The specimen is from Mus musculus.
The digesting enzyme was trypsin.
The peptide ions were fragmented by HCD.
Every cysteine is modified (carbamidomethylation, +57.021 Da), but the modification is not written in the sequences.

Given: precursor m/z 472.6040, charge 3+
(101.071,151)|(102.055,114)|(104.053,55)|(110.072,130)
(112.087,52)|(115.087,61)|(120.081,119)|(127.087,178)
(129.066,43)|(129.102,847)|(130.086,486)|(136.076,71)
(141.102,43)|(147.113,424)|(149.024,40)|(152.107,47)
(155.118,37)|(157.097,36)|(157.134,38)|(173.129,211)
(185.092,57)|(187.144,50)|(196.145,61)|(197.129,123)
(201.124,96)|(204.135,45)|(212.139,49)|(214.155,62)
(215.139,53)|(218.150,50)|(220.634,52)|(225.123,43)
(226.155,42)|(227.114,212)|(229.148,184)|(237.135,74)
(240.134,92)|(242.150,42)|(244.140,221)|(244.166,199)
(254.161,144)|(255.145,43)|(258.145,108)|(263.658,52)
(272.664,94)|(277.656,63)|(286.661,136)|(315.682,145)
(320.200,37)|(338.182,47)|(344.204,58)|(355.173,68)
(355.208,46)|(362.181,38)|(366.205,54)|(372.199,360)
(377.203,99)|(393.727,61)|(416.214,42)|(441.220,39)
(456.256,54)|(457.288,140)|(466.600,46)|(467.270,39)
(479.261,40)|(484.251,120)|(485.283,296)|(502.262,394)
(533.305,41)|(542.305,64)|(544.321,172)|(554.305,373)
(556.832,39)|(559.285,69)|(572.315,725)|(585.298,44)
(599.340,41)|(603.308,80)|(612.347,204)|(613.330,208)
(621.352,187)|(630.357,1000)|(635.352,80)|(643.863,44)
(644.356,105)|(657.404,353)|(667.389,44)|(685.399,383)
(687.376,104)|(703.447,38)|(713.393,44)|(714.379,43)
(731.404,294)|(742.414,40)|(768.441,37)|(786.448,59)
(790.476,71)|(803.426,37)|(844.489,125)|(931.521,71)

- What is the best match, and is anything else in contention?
    SRQLSLTPRTEK [very strong, 99%]

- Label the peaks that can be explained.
  147.113	y_1
377.203	y_3
533.305	y_4
630.357	y_5
315.682	y_5++
731.404	y_6
366.205	y_6++
844.489	y_7
931.521	y_8
244.140	b_2
372.199	b_3
485.283	b_4
572.315	b_5
286.661	b_5++
685.399	b_6
786.448	b_7
393.727	b_7++
635.352	b_11++
129.102	y_1-H2O
130.086	y_1-NH3
258.145	y_2-H2O
612.347	y_5-H2O
613.330	y_5-NH3
713.393	y_6-H2O
714.379	y_6-NH3
227.114	b_2-NH3
355.173	b_3-NH3
467.270	b_4-H2O
554.305	b_5-H2O
277.656	b_5-H2O++
667.389	b_6-H2O
768.441	b_7-H2O
344.204	a_3
457.288	a_4
544.321	a_5
657.404	a_6
466.600	prec-H2O+++
173.129	int. LS-CO
187.144	int. LT-CO
197.129	int. LT-H2O
201.124	int. LS
214.155	int. QL-CO
215.139	int. LT
242.150	int. QL
254.161	int. PR
355.208	int. TPR
456.256	int. TPRT
484.251	int. PRTE
101.071	imm(Q)
102.055	imm(E)
112.087	imm(R-NH3)

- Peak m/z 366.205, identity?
  Identity of m/z 366.205: y_6++ - the last 6 residues (TPRTEK), charge 2+.

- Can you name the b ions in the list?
  b2, b3, b4, b5, b6, b7 and b11.

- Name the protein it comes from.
  Large ribosomal subunit protein mL39 (Mrpl39, Q9JKF7), residues 50 to 61.

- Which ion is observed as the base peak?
  The peak at m/z 630.357 is y_5: the last 5 residues (PRTEK), charge 1+.